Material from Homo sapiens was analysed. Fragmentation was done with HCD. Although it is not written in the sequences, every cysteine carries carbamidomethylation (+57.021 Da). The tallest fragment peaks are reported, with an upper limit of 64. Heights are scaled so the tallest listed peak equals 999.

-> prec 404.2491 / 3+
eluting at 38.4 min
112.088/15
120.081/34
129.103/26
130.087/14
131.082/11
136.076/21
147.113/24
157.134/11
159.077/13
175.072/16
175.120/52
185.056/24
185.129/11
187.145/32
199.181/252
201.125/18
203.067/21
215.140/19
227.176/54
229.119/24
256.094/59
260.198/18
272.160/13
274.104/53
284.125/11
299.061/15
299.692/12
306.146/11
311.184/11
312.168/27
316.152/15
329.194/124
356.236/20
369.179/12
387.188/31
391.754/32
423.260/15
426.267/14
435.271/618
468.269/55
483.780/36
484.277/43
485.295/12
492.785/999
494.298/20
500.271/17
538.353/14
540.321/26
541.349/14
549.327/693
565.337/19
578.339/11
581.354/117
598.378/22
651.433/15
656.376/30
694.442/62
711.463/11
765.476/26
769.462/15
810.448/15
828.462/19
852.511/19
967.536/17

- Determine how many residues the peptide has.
  A total of 11 residues.

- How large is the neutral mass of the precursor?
  In daltons, 1209.725, from (m/z − 1.00728) × 3.

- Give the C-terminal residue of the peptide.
  Arginine, written R.

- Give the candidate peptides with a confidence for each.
  - ILDSALLRPGR (prob. 99%)

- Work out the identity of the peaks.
  112.088 [R-NH3 immonium], 131.082 [internal SA-CO], 157.134 [internal AL-CO], 159.077 [internal SA], 175.072 [internal DS-CO], 175.120 [y(1)], 185.056 [internal DS-H2O], 185.129 [internal AL], 199.181 [a(2)], 201.125 [internal LD-CO], 203.067 [internal DS], 227.176 [b(2)], 229.119 [internal LD], 256.094 [internal DSA-H2O], 272.160 [internal SAL], 274.104 [internal DSA], 299.692 [y(5)²⁺], 311.184 [y(3)-H2O], 312.168 [y(3)-NH3], 316.152 [internal LDS], 329.194 [y(3)], 356.236 [y(6)²⁺], 387.188 [internal LDSA], 391.754 [y(7)²⁺], 426.267 [y(8)-H2O²⁺], 435.271 [y(8)²⁺], 468.269 [y(4)-NH3], 483.780 [y(9)-H2O²⁺], 484.277 [y(9)-H2O²⁺ 13C], 485.295 [y(4)], 492.785 [y(9)²⁺], 500.271 [b(5)], 540.321 [y(10)-H2O²⁺], 549.327 [y(10)²⁺], 581.354 [y(5)-NH3], 598.378 [y(5)], 694.442 [y(6)-NH3], 711.463 [y(6)], 765.476 [y(7)-NH3], 852.511 [y(8)-NH3], 967.536 [y(9)-NH3]

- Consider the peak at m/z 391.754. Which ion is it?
  You are looking at y(7)²⁺ at m/z 391.754, which corresponds to the last 7 residues (ALLRPGR), charge 2+.

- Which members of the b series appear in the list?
  b2 and b5.